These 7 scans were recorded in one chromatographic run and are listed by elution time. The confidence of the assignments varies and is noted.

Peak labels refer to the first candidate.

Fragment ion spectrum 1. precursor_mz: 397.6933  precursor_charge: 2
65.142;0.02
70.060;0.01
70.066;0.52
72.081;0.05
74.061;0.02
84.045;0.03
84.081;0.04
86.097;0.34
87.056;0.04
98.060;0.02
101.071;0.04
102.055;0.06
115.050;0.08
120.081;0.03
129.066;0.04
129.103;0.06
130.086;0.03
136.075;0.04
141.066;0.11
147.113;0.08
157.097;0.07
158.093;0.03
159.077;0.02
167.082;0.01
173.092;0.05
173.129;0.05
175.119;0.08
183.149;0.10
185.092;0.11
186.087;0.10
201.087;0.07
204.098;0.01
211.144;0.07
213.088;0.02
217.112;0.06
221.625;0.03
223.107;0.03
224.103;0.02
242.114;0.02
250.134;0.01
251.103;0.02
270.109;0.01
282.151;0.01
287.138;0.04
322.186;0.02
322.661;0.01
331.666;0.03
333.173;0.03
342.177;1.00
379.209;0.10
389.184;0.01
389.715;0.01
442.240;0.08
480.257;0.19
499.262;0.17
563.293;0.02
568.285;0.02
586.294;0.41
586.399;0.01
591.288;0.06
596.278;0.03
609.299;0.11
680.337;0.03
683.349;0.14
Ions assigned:
175.12 y1
322.19 y2
379.21 y3
480.26 y4
609.30 y5
680.34 y6
115.05 b2
186.09 b3
591.29 y5-H2O
331.67 y6-H2O++
87.06 a2
158.09 a3
389.18 precursor-NH3++
74.06 Imm-T
84.05 Imm-E-H2O
102.06 Imm-E
120.08 Imm-F
Suggested sequence: GGAETGFR 99%
Residues whose order the peaks leave open: none

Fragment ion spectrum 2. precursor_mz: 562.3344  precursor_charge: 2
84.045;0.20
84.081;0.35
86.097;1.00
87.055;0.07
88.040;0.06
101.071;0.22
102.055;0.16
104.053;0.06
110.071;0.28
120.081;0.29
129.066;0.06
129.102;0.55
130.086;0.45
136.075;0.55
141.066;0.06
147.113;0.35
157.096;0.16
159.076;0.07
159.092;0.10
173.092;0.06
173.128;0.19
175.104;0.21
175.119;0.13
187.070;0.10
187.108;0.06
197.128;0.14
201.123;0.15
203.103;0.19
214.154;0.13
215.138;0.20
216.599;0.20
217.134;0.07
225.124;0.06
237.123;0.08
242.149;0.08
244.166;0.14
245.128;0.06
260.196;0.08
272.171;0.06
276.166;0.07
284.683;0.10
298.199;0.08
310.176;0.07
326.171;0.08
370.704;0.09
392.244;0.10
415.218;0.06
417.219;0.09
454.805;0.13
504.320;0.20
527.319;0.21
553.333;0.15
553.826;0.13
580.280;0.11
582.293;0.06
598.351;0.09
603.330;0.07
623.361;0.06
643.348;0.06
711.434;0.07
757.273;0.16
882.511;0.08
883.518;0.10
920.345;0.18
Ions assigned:
147.11 y1
260.20 y2
504.32 y4
882.51 y7
242.15 b2
129.10 y1-H2O
130.09 y1-NH3
225.12 b2-NH3
603.33 b5-NH3
101.07 a1
214.15 a2
553.33 precursor-H2O++
553.83 precursor-NH3++
84.05 Imm-Q-NH3
84.08 Imm-K-NH3
86.10 Imm-L/I
110.07 Imm-H
120.08 Imm-F
Suggested sequence: QLLQHPFLK 75%; QLLQHPFIK 20%

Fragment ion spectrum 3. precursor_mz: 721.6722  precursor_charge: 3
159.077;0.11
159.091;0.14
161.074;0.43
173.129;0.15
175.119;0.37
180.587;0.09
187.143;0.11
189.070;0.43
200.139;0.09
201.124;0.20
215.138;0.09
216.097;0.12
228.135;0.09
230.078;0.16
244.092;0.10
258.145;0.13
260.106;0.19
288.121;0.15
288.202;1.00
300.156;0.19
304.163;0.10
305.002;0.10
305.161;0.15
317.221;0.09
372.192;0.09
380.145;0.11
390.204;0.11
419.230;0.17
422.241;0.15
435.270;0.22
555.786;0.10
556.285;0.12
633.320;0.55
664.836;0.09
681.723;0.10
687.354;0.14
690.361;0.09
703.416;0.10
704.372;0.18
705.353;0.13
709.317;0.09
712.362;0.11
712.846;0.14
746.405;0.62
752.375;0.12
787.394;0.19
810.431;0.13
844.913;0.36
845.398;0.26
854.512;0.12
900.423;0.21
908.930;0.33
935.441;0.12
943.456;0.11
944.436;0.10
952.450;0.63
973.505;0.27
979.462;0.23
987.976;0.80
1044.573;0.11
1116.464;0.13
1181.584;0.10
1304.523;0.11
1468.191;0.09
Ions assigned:
175.12 y1
288.20 y2
633.32 y5
746.41 y6
687.35 y11++
787.39 y13++
844.91 y14++
908.93 y15++
952.45 y16++
987.98 y17++
189.07 b2
260.11 b3
1304.52 b12
709.32 b13++
900.42 y15-NH3++
943.46 y16-H2O++
979.46 y17-NH3++
161.07 a2
159.08 int AS
187.14 int IT-CO
200.14 int NI-CO
215.14 int IT
216.10 int SQ
228.14 int NI
230.08 int DN
244.09 int QD
Suggested sequence: GMASQDAEREDNIITEDLR 99%
Residues whose order the peaks leave open: G1-M2, A7-E8, R9-N12, T15-D17

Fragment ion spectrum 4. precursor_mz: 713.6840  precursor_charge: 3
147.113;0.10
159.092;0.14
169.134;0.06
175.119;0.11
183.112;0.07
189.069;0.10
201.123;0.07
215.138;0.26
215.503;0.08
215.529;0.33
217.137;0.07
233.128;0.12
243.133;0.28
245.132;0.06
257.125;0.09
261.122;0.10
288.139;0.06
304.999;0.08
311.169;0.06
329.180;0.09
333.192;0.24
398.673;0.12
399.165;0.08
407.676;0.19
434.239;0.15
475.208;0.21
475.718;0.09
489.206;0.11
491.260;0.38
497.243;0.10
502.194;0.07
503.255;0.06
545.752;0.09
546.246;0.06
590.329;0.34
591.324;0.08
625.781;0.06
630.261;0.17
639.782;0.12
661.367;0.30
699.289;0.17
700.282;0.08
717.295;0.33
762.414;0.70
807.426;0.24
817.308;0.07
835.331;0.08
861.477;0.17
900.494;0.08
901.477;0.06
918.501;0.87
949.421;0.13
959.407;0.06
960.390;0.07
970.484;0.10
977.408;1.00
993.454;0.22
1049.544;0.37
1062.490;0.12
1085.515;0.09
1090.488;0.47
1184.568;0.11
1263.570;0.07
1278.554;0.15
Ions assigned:
147.11 y1
333.19 y2
434.24 y3
491.26 y4
590.33 y5
661.37 y6
762.41 y7
861.48 y8
918.50 y9
1049.54 y10
630.26 b6
717.30 b7
407.68 b8++
977.41 b9
489.21 b9++
1090.49 b10
545.75 b10++
1278.55 b12
639.78 b12++
900.49 y9-H2O
901.48 y9-NH3
699.29 b7-H2O
398.67 b8-H2O++
399.17 b8-NH3++
959.41 b9-H2O
960.39 b9-NH3
949.42 a9
183.11 int VT-H2O
189.07 int MG
201.12 int VT
217.14 int IM-CO
233.13 int PY-CO
245.13 int IM
261.12 int PY
288.14 int MGV
329.18 int GVTA
159.09 Imm-W
Suggested sequence: NSYHGASPYIMGVTAVGTWK 99%
Residues whose order the peaks leave open: N1-A6

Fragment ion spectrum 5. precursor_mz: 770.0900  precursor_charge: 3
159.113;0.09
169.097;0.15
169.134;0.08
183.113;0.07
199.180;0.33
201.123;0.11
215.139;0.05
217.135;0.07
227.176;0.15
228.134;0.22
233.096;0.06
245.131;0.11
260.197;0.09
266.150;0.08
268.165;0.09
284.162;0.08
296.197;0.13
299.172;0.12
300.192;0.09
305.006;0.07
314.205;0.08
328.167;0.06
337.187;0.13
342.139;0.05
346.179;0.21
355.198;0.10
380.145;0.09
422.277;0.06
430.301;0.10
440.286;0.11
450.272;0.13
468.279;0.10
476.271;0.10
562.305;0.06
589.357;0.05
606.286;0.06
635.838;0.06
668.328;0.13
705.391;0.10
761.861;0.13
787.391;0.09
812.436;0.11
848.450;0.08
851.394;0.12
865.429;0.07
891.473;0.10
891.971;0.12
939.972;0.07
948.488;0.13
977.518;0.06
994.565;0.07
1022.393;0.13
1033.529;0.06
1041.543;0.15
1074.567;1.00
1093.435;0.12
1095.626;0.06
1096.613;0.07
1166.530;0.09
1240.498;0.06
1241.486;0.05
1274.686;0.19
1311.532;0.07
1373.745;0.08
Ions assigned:
260.20 y2
430.30 y4
994.57 y9
1095.63 y10
812.44 y15++
891.47 y17++
948.49 y18++
1041.54 y20++
227.18 b2
314.21 b3
939.97 b18++
296.20 b3-H2O
199.18 a2
228.13 int AVG
299.17 int QAV
300.19 int LSV
891.97 y17++ isotope
Suggested sequence: ILSVNSASLDNVTHEQAVGILK 90%
Residues whose order the peaks leave open: S6-A7, S8-V12, H14-V18, G19-I20, L21-K22

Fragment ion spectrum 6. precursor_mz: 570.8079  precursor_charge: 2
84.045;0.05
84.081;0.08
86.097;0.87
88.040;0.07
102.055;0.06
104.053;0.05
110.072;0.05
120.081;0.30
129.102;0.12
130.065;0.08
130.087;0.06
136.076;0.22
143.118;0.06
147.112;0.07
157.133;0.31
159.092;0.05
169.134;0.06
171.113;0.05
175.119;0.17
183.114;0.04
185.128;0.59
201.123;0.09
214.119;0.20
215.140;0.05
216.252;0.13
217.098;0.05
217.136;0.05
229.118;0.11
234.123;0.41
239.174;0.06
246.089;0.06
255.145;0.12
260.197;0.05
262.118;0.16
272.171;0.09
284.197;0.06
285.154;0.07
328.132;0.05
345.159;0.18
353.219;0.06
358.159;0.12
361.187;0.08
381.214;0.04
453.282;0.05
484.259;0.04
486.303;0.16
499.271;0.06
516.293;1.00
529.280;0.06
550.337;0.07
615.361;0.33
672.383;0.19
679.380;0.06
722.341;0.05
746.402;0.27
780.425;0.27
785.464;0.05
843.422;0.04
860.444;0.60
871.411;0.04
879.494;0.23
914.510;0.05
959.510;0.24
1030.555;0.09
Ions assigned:
175.12 y1
550.34 y4
679.38 y5
780.43 y6
879.49 y7
262.12 b2
361.19 b3
234.12 a2
84.05 Imm-E-H2O
86.10 Imm-L/I
102.06 Imm-E
120.08 Imm-F
136.08 Imm-Y
Suggested sequence: NFVTELVYR 99%
Residues whose order the peaks leave open: N1-F2, L6-Y8

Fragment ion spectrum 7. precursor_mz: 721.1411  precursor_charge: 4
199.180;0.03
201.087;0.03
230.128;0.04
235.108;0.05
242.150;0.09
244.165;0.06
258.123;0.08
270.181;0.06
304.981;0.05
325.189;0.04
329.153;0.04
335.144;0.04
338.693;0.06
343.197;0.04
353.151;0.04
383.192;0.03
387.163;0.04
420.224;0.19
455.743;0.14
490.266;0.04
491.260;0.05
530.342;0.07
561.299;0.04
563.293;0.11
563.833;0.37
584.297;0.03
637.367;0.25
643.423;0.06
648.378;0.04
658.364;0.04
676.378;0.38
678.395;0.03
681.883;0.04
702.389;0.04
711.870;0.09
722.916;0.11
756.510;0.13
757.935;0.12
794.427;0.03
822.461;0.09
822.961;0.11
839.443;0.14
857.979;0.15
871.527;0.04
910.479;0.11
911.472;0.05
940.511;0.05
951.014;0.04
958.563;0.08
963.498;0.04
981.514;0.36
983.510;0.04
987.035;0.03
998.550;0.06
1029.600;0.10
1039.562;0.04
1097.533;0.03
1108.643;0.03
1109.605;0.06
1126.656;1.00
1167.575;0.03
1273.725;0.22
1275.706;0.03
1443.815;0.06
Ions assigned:
530.34 y4
643.42 y5
756.51 y6
871.53 y7
958.56 y8
1029.60 y9
1126.66 y10
563.83 y10++
1273.73 y11
637.37 y11++
1443.82 y13
757.94 y14++
822.46 y15++
857.98 y16++
951.01 y17++
353.15 b4
563.29 b6
676.38 b7
338.69 b7++
839.44 b8
420.22 b8++
910.48 b9
455.74 b9++
981.51 b10
491.26 b10++
1167.58 b11
584.30 b11++
1108.64 y10-H2O
335.14 b4-H2O
658.36 b7-H2O
963.50 b10-H2O
648.38 a7
201.09 int AE
230.13 int AW-CO
235.11 int YA
242.15 int AGL
258.12 int AW
387.16 int WAE
822.96 y15++ isotope
Suggested sequence: GHSAPILYAAWAEAGLFPASDLLNLRK 99%
Residues whose order the peaks leave open: G1-A4, P5-I6, G15-L16, N24-K27

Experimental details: Enzyme: trypsin. Run on Q Exactive HF-X, fragmented with HCD.